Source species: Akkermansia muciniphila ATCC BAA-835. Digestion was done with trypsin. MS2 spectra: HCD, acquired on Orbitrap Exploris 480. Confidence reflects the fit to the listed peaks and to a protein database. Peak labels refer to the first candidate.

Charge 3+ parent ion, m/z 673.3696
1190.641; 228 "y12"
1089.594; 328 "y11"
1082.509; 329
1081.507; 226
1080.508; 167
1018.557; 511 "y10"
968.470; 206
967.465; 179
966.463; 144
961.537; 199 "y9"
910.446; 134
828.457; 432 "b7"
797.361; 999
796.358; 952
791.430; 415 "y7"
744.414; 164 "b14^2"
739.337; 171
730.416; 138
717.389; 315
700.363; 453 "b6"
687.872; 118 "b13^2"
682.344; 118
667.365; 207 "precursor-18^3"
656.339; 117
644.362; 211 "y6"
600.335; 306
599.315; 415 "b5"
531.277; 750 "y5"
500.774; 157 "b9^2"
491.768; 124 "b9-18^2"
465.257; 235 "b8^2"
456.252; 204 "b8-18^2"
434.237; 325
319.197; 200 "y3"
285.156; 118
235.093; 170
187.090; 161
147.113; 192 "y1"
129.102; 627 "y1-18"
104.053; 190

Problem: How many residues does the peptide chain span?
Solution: The peptide has 19 residues.

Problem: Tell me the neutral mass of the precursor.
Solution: 2017.087 Da, from (m/z − 1.00728) × 3.

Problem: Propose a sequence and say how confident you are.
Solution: RIEAETKTAGGLFLPDTAK
P(correct): 99%
Probably mixed in: MMNGIGGSGDFTR [z=2] - y7 (739.337) | y8 (796.358) | y10 (966.463) | y11 (1080.508)